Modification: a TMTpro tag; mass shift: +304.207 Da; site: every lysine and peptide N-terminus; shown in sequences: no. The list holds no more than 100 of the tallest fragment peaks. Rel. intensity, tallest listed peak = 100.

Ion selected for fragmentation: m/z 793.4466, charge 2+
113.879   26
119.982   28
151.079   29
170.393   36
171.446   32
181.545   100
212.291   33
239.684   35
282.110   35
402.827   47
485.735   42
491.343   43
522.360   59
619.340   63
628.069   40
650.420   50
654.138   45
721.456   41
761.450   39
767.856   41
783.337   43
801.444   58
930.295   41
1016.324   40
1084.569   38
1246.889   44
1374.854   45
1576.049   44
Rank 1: GAADM[Oxidation]VAQAK (0.90)
Theoretical neutral mass: 1584.8791 Da | Error: -0.3 ppm | Intensity explained: 26% | Backbone bonds with an ion: 4 of 9 | Protein: Dihydropyrimidinase-related protein 4 (Dpysl4, O35098) | Residues: 259-268 | Precursor neutral mass: 1584.879 Da | Stretches of unproven order: G1-D4, M5-V6, A9-K10
Explained peaks: 522.360: y2 | 619.340: b4 | 650.420: y3 | 721.456: y4 | 761.450: precursor-CH4SO++ | 801.444: b6-CH4SO

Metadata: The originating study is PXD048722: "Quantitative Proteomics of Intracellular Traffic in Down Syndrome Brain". The analysed material came from Mus musculus. Cortex synaptic (Triton-insoluble) fraction; urea/thiourea extraction, barocycler trypsin digestion, TMTpro 16plex labelling, high-pH reversed-phase fractionation with concatenation; nanoLC C18 on Orbitrap Eclipse with FAIMS (CV -45/-60/-75), HCD MS2. Sample details: strain: Ts65Dn x B6C3F1 offspring; material: cerebral cortex synaptic fraction; extract: Triton-insoluble synaptic fraction. Proteolysis was carried out with trypsin.